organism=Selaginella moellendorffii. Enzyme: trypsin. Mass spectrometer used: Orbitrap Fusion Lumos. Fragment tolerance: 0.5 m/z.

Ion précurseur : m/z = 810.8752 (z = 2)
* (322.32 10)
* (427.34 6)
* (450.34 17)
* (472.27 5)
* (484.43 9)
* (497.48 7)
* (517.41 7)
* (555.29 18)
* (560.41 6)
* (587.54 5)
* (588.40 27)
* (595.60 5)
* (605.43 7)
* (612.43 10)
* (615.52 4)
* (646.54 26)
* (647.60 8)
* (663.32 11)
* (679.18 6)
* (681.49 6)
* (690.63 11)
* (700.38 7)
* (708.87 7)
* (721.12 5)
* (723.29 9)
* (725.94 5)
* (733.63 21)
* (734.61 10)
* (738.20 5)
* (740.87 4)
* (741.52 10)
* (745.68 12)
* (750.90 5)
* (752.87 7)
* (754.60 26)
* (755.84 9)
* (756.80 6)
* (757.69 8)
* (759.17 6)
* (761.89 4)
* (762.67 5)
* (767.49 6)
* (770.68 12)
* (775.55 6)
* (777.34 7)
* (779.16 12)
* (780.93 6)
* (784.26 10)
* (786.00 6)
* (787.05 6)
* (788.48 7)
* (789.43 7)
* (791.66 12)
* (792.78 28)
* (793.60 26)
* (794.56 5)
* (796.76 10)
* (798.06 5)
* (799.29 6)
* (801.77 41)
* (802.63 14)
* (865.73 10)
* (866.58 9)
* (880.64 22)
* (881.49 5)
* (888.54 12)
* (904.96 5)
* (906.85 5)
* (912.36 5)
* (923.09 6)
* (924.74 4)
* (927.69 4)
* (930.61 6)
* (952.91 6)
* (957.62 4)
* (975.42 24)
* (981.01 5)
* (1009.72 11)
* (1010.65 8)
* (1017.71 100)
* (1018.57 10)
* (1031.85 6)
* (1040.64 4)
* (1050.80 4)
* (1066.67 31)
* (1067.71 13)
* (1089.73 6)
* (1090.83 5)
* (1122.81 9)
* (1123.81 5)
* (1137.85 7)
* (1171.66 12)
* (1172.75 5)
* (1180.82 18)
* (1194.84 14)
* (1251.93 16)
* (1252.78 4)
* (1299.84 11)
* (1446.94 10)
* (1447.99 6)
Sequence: (ac)-AQQGGAGEM(ox)SPVQFR (0.99)
Formula: C67H105N21O24S; Calculated monoisotopic mass: 1619.7362 Da; Precursor mass error: -0.2 ppm; Matched intensity: 42%; Bonds covered: 13 of 14; Observed mass: 1619.736 Da
Fragment annotation: y2 at 322.32; b4 at 427.34; y3 at 450.34; b5 at 484.43; b6 at 555.29; b7 at 612.43; y5 at 646.54; y5 isotope at 647.60; y13 2+ at 690.63; y6 at 733.63; y6 isotope at 734.61; b8 at 741.52; y14-H2O 2+ at 745.68; y14 2+ at 754.60; parent-H2O 2+ at 801.77; y7 at 880.64; y7 isotope at 881.49; b9 at 888.54; b10-H2O at 957.62; b10 at 975.42; y8 at 1009.72; y8 isotope at 1010.65; y9 at 1066.67; y9 isotope at 1067.71; y10 at 1137.85; b12 at 1171.66; b12 isotope at 1172.75; y11 at 1194.84; y12 at 1251.93; y12 isotope at 1252.78; b13 at 1299.84; b14 at 1446.94; b14 isotope at 1447.99